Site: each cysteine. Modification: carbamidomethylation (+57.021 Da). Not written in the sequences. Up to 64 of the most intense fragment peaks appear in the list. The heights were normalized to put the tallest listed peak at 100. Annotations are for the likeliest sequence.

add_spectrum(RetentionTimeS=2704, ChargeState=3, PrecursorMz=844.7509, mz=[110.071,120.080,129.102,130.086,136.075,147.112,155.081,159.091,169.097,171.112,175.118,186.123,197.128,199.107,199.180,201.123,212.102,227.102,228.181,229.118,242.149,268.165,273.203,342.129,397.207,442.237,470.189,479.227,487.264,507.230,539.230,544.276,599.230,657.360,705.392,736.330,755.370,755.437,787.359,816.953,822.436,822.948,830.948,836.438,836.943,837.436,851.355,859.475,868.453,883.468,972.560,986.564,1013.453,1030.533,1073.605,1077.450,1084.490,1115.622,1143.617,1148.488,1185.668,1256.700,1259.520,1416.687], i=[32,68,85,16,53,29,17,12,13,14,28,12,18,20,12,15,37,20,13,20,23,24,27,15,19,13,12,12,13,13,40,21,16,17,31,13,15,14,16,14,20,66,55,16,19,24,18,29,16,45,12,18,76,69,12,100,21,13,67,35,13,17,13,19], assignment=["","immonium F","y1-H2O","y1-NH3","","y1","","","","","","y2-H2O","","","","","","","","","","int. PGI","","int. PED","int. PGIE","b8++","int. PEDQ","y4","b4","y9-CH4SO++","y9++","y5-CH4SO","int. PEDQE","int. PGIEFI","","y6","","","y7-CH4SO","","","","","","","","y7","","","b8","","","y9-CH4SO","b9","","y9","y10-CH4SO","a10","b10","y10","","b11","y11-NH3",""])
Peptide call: KFPNPGIEFIIQAPEDQEM[Oxidation]QGK
Confidence: 0.99
Chemical formula: C113H174N28O36S
Calculated mass: 2531.2366 Da
Bonds covered: 11 of 21
Precursor neutral mass: 2531.231 Da
Order taken from the database: K1-N4, P5-E8, P14-E15, Q17-E18, M19-G21

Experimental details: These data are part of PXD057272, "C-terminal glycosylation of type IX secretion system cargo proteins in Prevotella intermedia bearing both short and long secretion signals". This sample is of Prevotella intermedia ATCC 25611 = DSM 20706 origin. Recorded for this sample: strain: ATCC 25611; medium: brain-heart infusion and tryptic soy broth with hemin, vitamin K and cysteine; time: 24 h growth. Proteolysis: trypsin. Analysis was carried out on Orbitrap Fusion Lumos.